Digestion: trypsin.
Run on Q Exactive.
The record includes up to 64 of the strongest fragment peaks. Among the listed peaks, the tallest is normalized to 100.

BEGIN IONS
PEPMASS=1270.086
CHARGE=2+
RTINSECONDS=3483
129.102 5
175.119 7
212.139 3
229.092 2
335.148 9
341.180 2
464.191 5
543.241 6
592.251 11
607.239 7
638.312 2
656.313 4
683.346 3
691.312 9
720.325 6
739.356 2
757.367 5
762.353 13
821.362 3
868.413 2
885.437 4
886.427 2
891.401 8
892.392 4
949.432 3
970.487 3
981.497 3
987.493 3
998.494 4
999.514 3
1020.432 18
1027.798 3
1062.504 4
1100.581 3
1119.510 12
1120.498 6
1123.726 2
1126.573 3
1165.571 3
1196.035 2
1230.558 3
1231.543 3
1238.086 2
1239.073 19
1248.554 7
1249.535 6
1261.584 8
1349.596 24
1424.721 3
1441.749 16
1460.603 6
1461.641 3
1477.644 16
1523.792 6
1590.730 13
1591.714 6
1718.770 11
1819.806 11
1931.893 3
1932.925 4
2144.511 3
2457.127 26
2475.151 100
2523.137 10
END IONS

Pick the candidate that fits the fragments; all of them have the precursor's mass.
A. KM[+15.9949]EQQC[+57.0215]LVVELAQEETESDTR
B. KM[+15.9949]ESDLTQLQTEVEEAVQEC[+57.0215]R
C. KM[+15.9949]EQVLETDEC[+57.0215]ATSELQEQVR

B (KM[+15.9949]ESDLTQLQTEVEEAVQEC[+57.0215]R). Series b and y, matched ions: 3 for A, 20 for B and 1 for C.

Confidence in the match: high
Interpreted peaks: 175.119 is y1 | 335.148 is y2 | 464.191 is y3 | 592.251 is y4 | 691.312 is y5 | 762.353 is y6 | 891.401 is y7 | 1020.432 is y8 | 1119.510 is y9 | 1248.554 is y10 | 1349.596 is y11 | 1477.644 is y12 | 1590.730 is y13 | 1718.770 is y14 | 1932.925 is y16 | 607.239 is b5 | 720.325 is b6 | 821.362 is b7 | 949.432 is b8 | 1062.504 is b9 | 1230.558 is y10-H2O | 1231.543 is y10-NH3 | 212.139 is b2-CH4SO | 341.180 is b3-CH4SO | 543.241 is b5-CH4SO | 757.367 is b7-CH4SO | 1126.573 is b10-CH4SO | 1238.086 is p-CH4SO^2 | 1261.584 is p-NH3^2